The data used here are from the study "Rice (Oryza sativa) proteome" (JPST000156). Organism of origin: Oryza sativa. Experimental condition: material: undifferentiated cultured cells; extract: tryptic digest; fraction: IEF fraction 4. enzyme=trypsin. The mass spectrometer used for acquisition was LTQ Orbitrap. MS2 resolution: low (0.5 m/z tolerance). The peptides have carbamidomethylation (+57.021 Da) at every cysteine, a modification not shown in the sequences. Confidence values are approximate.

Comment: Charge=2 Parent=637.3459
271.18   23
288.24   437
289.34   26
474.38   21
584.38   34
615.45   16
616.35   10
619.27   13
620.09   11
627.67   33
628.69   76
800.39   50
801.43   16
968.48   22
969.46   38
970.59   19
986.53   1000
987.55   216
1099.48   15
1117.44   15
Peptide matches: {"RSVGTLGEADLR": "90%"}
Molecular formula: C52H92N18O19
Backbone bonds with an ion: 2 of 11
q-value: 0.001
Protein: Phosphoglycerate kinase (Os02g0169300, B9EZR6)
Position in protein: 5-16
Precursor neutral mass: 1272.677 Da
Residues whose order the peaks leave open: R1-E8, A9-D10, L11-R12
Peak identities:
271.18   23 = y2-NH3
288.24   437 = y2
289.34   26 = unknown
474.38   21 = y4
584.38   34 = unknown
615.45   16 = unknown
616.35   10 = unknown
619.27   13 = unknown
620.09   11 = unknown
627.67   33 = unknown
628.69   76 = unknown
800.39   50 = b8
801.43   16 = b8 M+1
968.48   22 = b10-H2O
969.46   38 = b10-NH3
970.59   19 = b10-NH3 M+1
986.53   1000 = b10
987.55   216 = b10 M+1
1099.48   15 = unknown
1117.44   15 = unknown